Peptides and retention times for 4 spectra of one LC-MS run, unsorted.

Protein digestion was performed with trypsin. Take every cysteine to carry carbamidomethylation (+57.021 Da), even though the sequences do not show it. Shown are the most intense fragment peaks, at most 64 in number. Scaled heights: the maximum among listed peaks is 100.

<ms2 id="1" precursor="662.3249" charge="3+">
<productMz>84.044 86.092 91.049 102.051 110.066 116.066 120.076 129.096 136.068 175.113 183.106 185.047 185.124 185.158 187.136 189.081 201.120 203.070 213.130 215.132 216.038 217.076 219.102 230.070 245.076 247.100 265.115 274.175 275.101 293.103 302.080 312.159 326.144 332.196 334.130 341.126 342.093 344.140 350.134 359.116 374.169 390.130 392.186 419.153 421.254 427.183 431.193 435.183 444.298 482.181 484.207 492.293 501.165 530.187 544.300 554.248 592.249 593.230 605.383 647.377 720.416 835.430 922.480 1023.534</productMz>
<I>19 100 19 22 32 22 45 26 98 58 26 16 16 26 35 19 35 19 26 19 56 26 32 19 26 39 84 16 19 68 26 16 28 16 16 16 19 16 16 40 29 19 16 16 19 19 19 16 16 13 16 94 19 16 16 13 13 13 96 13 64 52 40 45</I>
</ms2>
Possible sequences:
#1 EYVLNDEVTSDDIAFVR: 0.99
Ions assigned:
  84.044 E-H2O immonium
  102.051 a1
  175.113 y1
  265.115 a2
  275.101 b2-H2O
  293.103 b2
  332.196 int IAF
  359.116 int NDE
  374.169 b3-H2O
  392.186 b3
  421.254 y3
  492.293 y4
  605.383 y5
  720.416 y6
  835.430 y7
  922.480 y8
  1023.534 y9
Retention time: 52.1 min

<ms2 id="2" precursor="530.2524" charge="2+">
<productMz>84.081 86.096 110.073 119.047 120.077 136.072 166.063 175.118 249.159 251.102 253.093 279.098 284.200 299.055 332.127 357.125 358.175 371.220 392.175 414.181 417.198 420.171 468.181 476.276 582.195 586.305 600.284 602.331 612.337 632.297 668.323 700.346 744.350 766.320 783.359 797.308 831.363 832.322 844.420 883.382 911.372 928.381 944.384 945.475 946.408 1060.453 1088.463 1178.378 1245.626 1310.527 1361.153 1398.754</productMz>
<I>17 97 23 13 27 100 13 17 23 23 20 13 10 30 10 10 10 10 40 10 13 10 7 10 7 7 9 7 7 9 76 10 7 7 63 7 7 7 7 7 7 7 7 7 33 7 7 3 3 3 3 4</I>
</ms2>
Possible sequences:
#1 IYDYLCGR: 0.99
Ions assigned:
  86.096 L/I immonium
  175.118 y1
  249.159 a2
  251.102 int YD-CO
  279.098 int YD
  392.175 b3
  668.323 b5
  766.320 y6-NH3
  783.359 y6
  928.381 y7-H2O
  946.408 y7
Retention time: 35.9 min

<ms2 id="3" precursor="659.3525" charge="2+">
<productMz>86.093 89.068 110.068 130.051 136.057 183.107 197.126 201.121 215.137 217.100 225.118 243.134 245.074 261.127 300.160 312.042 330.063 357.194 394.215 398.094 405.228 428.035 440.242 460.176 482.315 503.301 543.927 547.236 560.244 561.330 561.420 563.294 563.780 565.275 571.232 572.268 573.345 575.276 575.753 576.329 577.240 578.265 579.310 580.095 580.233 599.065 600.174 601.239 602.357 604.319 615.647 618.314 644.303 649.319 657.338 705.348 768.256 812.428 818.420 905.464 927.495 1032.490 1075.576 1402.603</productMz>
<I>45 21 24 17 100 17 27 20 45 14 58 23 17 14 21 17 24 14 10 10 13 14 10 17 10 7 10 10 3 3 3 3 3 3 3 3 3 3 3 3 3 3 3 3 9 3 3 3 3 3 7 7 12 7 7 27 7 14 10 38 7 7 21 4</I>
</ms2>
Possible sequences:
#1 ELGLSISDEQVK: 0.99
Ions assigned:
  215.137 a2
  225.118 b2-H2O
  243.134 b2
  300.160 b3
  460.176 int SDEQ
  503.301 y4
  618.314 y5
  705.348 y6
  818.420 y7
  905.464 y8
  1075.576 y10
Retention time: 39.2 min

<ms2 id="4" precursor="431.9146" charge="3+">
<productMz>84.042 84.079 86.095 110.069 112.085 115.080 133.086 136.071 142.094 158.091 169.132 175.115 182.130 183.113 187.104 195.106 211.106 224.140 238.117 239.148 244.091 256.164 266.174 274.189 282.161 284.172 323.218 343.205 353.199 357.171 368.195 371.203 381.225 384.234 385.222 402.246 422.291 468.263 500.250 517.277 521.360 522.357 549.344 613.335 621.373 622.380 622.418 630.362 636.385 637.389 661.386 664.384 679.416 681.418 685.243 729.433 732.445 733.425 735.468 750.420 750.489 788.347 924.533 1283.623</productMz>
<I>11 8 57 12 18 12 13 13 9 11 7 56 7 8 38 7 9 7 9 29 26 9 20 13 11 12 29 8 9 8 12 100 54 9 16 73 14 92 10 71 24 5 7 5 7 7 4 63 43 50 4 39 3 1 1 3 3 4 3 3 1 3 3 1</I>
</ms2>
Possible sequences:
#1 DVRPPVIDQVR: 0.99
Ions assigned:
  86.095 L/I immonium
  112.085 R-NH3 immonium
  158.091 y1-NH3
  244.091 int DQ
  274.189 y2
  343.205 a3
  353.199 b3-H2O
  371.203 b3
  384.234 y3-H2O
  385.222 y3-NH3
  402.246 y3
  468.263 b4
  500.250 y4-NH3
  517.277 y4
  613.335 y5-NH3
  630.362 y5
  636.385 a6
  664.384 b6
  729.433 y6
Retention time: 33.1 min